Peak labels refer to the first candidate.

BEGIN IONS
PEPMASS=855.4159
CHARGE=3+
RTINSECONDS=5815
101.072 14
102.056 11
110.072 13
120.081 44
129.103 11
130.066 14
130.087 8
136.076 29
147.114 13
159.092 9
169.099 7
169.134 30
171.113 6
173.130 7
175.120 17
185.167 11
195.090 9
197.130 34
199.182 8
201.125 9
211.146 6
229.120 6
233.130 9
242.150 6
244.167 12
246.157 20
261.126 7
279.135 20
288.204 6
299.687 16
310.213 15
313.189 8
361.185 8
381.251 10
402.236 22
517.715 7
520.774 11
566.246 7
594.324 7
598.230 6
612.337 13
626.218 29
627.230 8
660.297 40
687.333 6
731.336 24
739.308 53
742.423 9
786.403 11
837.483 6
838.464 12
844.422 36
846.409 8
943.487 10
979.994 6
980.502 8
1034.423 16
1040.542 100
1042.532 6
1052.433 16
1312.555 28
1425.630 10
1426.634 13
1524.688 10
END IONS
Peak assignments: y1 +R 175.12, y2 +A 246.16, y3 +D 361.19, y6 +PSD 660.30, y7 +A 731.34, y8 +I 844.42, y9 +V 943.49, y10 +P 1040.54, y10^2 520.77, b5 626.22, b6 +I 739.31, b9 +PES 1052.43, b11 +PY 1312.56, b12 +L 1425.63, b9-H2O 1034.42, b9-H2O^2 517.72, b10-H2O^2 566.25, a5 598.23, int(AP) 169.10, int(VP-CO) 169.13, int(VP) 197.13, int(IP) 211.15, int(PY-CO) 233.13, int(PY) 261.13, int(LVP) 310.21, int(PVIA) 381.25, int(PESPYL) 687.33, immonium E 102.06, immonium H 110.07, immonium F 120.08, immonium Y 136.08, b12+i 1426.63
Proposed peptide: FN[-17.0265]DEHIPESPYLVPVIAPSDDAR (prob. 70%)

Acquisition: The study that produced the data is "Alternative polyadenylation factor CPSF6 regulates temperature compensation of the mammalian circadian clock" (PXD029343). Species: Homo sapiens. The sample: strain: U-2 OS; material: cells. Proteins were proteolysed with trypsin. Fragmentation by HCD; spectra measured on Q Exactive HF.